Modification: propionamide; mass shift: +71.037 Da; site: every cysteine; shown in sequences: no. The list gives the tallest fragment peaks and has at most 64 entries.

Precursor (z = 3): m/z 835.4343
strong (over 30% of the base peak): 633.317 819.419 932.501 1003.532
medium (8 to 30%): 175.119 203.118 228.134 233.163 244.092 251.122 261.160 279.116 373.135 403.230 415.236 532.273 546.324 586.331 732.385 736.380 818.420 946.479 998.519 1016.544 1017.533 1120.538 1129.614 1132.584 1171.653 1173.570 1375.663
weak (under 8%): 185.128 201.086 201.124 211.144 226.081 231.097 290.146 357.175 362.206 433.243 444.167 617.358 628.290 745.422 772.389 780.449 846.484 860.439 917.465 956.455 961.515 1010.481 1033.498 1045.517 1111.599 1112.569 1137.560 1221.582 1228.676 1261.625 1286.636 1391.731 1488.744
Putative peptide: FLTALAQDGVINEEAISVTELDR (very strong)
Calculated monoisotopic mass: 2503.2806 Da; Precursor error: +0.2 ppm; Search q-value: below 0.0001; From protein: Programmed cell death 6-interacting protein (PDCD6IP, E1BKM4); Measured neutral mass: 2503.281 Da; Residues the ladder does not order: F1-L2
Fragment ions: {"819.42": "y(7)", "633.32": "y(5)", "932.50": "y(8)", "1003.53": "y(9)", "732.39": "y(6)", "175.12": "y(1)", "244.09": "int QD", "373.14": "int NEE", "1132.58": "y(10)", "1016.54": "b(10)", "233.16": "a(2)", "415.24": "b(4)-H2O", "532.27": "y(4)", "228.13": "int IN", "403.23": "y(3)", "1375.66": "y(12)", "261.16": "b(2)", "998.52": "b(10)-H2O", "546.32": "b(5)", "1129.61": "b(11)", "617.36": "b(6)", "201.12": "int IS", "1261.63": "y(11)", "290.15": "y(2)", "745.42": "b(7)", "1488.74": "y(13)", "917.47": "b(9)", "860.44": "b(8)", "433.24": "b(4)", "357.18": "int INE", "231.10": "int TE", "185.13": "int AL", "1111.60": "b(11)-H2O", "201.09": "int EA", "362.21": "b(3)"}

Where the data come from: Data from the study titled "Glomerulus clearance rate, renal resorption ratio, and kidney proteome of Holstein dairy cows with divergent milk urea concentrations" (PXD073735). Origin (species): Bos taurus. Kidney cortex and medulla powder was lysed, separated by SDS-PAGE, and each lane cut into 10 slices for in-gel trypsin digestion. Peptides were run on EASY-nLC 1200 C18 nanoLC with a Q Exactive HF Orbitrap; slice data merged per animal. Recorded for this sample: strain: German Holstein; material: kidney cortex and medulla; medium: total mixed ration, 15% crude protein. Proteolysis: trypsin. The mass spectrometer was Q Exactive HF.